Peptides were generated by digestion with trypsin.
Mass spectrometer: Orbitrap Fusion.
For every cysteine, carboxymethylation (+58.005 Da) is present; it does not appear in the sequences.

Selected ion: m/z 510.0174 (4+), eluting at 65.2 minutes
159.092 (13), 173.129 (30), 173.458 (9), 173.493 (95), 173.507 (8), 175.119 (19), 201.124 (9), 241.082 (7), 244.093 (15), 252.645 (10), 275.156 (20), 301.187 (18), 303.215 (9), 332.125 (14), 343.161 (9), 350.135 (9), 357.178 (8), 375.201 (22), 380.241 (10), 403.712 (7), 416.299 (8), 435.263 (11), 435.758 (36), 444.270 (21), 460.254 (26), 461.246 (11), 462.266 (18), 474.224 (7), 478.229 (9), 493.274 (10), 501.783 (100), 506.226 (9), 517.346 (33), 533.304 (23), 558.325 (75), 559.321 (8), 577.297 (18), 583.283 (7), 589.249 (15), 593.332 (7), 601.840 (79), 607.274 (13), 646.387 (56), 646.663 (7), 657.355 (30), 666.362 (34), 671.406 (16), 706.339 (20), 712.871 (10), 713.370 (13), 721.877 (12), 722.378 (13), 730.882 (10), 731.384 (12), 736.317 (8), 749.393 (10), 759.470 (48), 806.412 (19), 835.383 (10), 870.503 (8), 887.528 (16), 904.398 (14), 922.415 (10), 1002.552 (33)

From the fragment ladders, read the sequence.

A neutral mass of 2036.040 Da follows from the precursor at m/z 510.0174 with charge 4+.

y ladder (C-terminus first), start = water + proton (19.018):
y1 175.119: +156.101 = R
y2 303.215: +128.096 = K
y3 416.299: +113.084 = L/I
y4 517.346: +101.047 = T
y5 646.387: +129.041 = E
y6 759.470: +113.083 = L/I
y7 887.528: +128.058 = Q
y8 1002.552: +115.024 = D
Remainder from the last y ion to MH+: 1034.50 = residues not identified by this step

b ions read from the N-terminal end; the starting point is a proton (1.007):
b(n) 577.297: +576.290 = residues not identified by this step
b(n) 706.339: +129.042 = E
b(n) 835.383: +129.044 = E
b(n) 922.415: +87.032 = S

Given the precursor mass, the b ion at 922.415 and the y ion at 1002.552 break bonds that are 113.09 apart: L/I

Combined: [gap 576.290]EESLDQLETLKR. These steps give only the mass of each gap. Read L as L or I.

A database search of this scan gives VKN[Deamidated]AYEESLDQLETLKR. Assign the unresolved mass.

576.290 Da is VKN[Deamidated]AY, whose residues add up to 576.291.
Calculated mass 2036.043 Da; observed 2036.040 Da.

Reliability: 95%
Peak annotations:
501.783  y8++
601.840  y10++
558.325  y9++
646.387  y5+
759.470  y6+
435.758  y7-NH3++
666.362  y11++
1002.552  y8+
517.346  y4+
657.355  y11-H2O++
173.129  int SL-CO
444.270  y7++
706.339  b6+
175.119  y1+
577.297  b5+
887.528  y7+
244.093  int DQ
904.398  b8-H2O+
722.378  y12-NH3++
731.384  y12++ 13C
721.877  y12-H2O++
435.263  y7-H2O++
493.274  y8-NH3++
730.882  y12++
922.415  b8+
835.383  b7+
380.241  y6++
478.229  int KN[Deamidated]AY
303.215  y2+
350.135  int N[Deamidated]AY
201.124  int SL
357.178  int LDQ
416.299  y3+
870.503  y7-NH3+
593.332  y10-NH3++
646.663  y16+++